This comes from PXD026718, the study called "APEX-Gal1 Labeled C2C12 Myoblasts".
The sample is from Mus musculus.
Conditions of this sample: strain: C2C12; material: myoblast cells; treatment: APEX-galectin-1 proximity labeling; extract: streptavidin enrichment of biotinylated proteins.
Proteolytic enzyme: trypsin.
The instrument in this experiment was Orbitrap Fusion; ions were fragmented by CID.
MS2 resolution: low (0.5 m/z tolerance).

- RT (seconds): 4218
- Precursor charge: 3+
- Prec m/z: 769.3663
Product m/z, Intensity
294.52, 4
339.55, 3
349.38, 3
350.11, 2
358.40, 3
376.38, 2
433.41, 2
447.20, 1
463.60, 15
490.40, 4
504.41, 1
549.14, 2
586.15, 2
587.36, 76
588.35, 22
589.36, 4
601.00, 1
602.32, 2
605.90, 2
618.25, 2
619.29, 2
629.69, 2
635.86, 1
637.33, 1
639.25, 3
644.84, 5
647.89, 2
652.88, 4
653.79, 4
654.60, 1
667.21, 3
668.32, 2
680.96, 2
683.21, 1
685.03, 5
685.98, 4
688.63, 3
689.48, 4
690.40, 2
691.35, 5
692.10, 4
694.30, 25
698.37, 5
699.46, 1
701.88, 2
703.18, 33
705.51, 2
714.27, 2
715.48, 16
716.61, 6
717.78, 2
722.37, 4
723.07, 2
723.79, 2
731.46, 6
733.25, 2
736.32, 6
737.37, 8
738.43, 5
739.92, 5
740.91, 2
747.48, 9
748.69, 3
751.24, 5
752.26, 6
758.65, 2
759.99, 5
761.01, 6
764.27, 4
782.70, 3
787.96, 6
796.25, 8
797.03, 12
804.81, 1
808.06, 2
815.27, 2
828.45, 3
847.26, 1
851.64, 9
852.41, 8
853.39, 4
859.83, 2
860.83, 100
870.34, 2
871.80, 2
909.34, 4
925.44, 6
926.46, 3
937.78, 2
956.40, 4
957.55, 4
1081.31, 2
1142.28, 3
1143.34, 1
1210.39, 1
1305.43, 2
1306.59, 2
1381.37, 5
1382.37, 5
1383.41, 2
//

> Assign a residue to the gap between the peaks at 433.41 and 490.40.
The residue mass of glycine (G) is 57.02, which matches the gap of 56.99.

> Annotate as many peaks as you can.
376.38 (y1); 433.41 (y2); 490.40 (y3); 587.36 (y4); 715.48 (y5); 828.45 (y6); 925.44 (y7); 463.60 (y7++); 764.27 (b6); 691.35 (b12++); 739.92 (b13++); 796.25 (b14++); 860.83 (b15++); 698.37 (y5-NH3); 851.64 (b15-H2O++); 588.35 (y4 13C); 699.46 (y5-NH3 13C); 716.61 (y5 13C); 926.46 (y7 13C)

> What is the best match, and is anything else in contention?
RC(+57.02)ESC(+57.02)APGYEGNPIQPGGK(+229.16), 0.99

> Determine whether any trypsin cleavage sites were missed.
1: after R1.

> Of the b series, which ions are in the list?
b6, b12, b13, b14 and b15.